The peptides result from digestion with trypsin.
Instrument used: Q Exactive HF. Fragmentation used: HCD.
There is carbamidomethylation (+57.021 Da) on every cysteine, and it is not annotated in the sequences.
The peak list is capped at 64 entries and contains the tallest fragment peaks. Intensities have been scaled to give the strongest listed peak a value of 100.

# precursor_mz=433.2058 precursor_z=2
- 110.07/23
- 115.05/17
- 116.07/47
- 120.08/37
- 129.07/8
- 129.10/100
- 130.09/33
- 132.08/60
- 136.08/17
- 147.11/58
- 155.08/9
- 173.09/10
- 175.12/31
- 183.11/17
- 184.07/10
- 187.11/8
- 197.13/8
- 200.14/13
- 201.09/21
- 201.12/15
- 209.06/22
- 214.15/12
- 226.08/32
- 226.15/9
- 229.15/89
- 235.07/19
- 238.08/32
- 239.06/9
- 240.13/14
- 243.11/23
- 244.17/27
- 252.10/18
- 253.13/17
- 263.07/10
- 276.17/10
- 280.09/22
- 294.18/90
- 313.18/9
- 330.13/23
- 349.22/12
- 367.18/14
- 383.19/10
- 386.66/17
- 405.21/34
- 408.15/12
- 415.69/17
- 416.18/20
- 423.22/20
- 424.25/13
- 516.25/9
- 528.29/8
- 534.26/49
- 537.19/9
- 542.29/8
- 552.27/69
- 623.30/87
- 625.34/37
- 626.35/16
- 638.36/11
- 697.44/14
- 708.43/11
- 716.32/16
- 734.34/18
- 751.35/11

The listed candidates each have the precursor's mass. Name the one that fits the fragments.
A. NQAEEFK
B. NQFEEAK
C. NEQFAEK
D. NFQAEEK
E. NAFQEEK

A
The matched b and y ions number 6 for A, 4 for B, 2 for C, 2 for D and 2 for E.

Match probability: 99%
Annotation: 129.10 y1-H2O | 294.18 y2 | 623.30 y5 | 552.27 y4 | 147.11 y1 | 534.26 y4-H2O | 120.08 Imm-F | 405.21 y3-H2O | 130.09 y1-NH3 | 226.08 b2-NH3 | 243.11 b2 | 330.13 int(AEE) | 423.22 y3 | 734.34 y6-NH3 | 367.18 y6-H2O^2+ | 276.17 y2-H2O